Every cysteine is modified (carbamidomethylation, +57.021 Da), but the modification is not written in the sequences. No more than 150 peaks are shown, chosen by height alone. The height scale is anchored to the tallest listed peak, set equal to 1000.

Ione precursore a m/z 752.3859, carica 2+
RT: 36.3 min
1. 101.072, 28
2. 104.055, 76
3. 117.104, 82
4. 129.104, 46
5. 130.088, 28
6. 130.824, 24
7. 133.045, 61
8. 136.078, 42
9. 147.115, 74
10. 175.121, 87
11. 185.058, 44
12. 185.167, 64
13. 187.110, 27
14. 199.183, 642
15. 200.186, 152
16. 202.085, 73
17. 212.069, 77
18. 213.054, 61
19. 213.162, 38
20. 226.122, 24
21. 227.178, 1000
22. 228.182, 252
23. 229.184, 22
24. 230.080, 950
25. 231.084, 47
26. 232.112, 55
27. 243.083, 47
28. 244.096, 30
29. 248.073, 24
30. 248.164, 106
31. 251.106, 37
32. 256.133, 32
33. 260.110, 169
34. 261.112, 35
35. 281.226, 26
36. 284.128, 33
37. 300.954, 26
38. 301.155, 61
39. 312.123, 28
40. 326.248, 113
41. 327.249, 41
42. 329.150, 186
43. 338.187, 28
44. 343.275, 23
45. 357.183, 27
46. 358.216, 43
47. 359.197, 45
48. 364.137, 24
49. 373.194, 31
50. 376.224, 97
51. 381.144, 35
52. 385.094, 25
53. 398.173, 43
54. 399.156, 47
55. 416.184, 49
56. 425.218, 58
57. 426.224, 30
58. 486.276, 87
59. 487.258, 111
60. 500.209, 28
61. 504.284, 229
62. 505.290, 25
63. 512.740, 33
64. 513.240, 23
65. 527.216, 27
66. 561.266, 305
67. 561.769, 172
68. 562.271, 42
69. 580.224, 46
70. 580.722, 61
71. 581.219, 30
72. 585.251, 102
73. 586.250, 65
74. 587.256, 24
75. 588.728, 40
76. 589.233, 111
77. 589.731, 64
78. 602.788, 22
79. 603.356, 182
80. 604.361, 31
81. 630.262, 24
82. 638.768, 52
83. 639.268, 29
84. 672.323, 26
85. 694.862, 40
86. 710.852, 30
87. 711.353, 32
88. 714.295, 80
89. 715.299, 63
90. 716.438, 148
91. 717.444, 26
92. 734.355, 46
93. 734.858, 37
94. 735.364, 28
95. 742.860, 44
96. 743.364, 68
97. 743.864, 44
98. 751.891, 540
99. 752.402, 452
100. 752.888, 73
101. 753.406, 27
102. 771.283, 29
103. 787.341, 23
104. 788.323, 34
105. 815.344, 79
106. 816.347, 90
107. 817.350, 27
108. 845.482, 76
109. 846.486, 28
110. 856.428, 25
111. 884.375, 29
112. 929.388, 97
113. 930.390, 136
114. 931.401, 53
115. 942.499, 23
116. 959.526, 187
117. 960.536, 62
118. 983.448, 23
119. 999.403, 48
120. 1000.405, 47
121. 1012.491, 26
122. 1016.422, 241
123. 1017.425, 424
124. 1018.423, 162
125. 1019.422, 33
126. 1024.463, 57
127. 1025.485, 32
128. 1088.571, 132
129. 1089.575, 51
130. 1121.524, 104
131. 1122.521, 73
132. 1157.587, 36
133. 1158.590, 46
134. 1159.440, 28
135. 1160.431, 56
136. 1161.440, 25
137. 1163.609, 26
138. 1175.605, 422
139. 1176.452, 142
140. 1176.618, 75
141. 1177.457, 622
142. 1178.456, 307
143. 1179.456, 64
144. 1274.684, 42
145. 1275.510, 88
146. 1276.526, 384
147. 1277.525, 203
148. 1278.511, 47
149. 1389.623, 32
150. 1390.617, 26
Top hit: DNVSENELVQQTK (prob. 0.90)
Molecular formula: C61H102N18O26
Calculated mass: 1502.7213 Da
Precursor error: +23.9 ppm
Share of listed intensity explained: 30%
Cleavages seen: 12 of 12
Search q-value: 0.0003
Matched peaks: 147.115 = y1; 248.164 = y2; 376.224 = y3; 504.284 = y4; 603.356 = y5; 716.438 = y6; 845.482 = y7; 959.526 = y8; 1088.571 = y9; 1175.605 = y10; 1274.684 = y11; 694.862 = y12^2; 230.080 = b2; 329.150 = b3; 416.184 = b4; 788.323 = b7; 129.104 = y1-H2O; 130.088 = y1-NH3; 358.216 = y3-H2O; 359.197 = y3-NH3; 486.276 = y4-H2O; 487.258 = y4-NH3; 942.499 = y8-NH3; 1157.587 = y10-H2O; 212.069 = b2-H2O; 213.054 = b2-NH3; 312.123 = b3-NH3; 398.173 = b4-H2O; 399.156 = b4-NH3; 527.216 = b5-H2O; 771.283 = b7-NH3; 884.375 = b8-NH3; 983.448 = b9-NH3; 202.085 = a2; 301.155 = a3; 357.183 = internal-NEL; 101.072 = immonium Q; 231.084 = b2 M+1; 505.290 = y4 M+1; 604.361 = y5 M+1; 717.444 = y6 M+1; 846.486 = y7 M+1; 960.536 = y8 M+1; 1089.575 = y9 M+1; 1158.590 = y10-H2O M+1; 1176.618 = y10 M+1
Likely interfering peptide: ILVCSNTECSYR (2+), giving 175.121 = y1; 227.178 = b2; 326.248 = b3; 338.187 = y2; 425.218 = y3; 585.251 = y4; 714.295 = y5; 815.344 = y6; 929.388 = y7; 1016.422 = y8; 1176.452 = y9

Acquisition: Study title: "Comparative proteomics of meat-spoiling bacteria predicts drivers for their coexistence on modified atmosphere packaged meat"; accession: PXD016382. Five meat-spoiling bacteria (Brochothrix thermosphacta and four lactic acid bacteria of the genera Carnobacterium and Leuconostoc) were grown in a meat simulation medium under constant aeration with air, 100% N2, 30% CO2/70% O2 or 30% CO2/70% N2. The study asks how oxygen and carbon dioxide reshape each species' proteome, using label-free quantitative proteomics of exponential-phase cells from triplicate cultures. The sample: material: bacterial cells; medium: meat simulation medium; time: exponential growth phase. Enzyme used for proteolysis: trypsin. Acquisition: HCD on Q Exactive HF-X.